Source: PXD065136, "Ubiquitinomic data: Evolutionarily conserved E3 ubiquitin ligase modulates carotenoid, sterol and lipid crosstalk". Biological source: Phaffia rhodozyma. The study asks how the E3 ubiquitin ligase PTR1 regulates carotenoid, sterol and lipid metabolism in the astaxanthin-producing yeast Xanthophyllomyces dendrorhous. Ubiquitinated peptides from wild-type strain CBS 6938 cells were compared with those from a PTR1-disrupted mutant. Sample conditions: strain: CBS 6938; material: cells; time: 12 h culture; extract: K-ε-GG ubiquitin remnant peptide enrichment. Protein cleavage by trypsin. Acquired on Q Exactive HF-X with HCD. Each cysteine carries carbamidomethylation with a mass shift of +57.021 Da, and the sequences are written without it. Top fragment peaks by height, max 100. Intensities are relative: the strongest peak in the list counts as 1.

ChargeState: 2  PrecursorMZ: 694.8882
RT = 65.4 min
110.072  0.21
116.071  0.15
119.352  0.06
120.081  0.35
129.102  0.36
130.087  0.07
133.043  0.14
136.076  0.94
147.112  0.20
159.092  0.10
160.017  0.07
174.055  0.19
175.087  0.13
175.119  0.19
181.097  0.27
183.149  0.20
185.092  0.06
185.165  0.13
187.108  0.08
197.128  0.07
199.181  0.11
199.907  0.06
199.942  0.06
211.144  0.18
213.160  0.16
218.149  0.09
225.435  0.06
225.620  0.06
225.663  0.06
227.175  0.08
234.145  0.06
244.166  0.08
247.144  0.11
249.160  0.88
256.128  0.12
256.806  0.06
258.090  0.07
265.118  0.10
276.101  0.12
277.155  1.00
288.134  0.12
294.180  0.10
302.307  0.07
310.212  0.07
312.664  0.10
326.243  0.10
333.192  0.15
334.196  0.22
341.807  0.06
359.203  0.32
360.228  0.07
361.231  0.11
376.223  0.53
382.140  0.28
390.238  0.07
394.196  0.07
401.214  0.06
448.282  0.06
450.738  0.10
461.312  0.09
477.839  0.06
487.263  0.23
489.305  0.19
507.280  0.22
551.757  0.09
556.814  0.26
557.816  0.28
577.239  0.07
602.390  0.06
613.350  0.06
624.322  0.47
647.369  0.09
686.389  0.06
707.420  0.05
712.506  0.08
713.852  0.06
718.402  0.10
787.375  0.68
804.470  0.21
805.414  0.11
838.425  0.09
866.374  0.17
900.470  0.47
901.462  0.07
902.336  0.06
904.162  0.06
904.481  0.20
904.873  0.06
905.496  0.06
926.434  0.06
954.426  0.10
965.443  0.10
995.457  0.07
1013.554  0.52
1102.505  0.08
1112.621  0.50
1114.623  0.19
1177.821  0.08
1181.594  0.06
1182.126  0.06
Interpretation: YIVLLYHQPSR
Match confidence: 99%
Next best: none
Mods: none
Chemical formula: C66H101N17O16
Calculated mass: 1387.7612 Da
Intensity explained: 49%
Cleavages seen: 9 of 10
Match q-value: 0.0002
Organism: Phaffia rhodozyma
Annotated peaks: {"y1": 175.119, "y3": 359.203, "y4": 487.263, "y5": 624.322, "y5++": 312.664, "y6++": 394.196, "y7": 900.470, "y7++": 450.738, "y8": 1013.554, "y8++": 507.280, "y9": 1112.621, "y9++": 556.814, "y10++": 613.350, "b2": 277.155, "b3": 376.223, "b4": 489.305, "b5": 602.390, "a2": 249.160, "a4": 461.312, "int PS": 185.092, "int IV-CO": 185.165, "int LL-CO": 199.181, "int IV": 213.160, "int LL": 227.175, "int IVL": 326.243, "int LLY": 390.238, "imm. H": 110.072, "imm. Y": 136.076}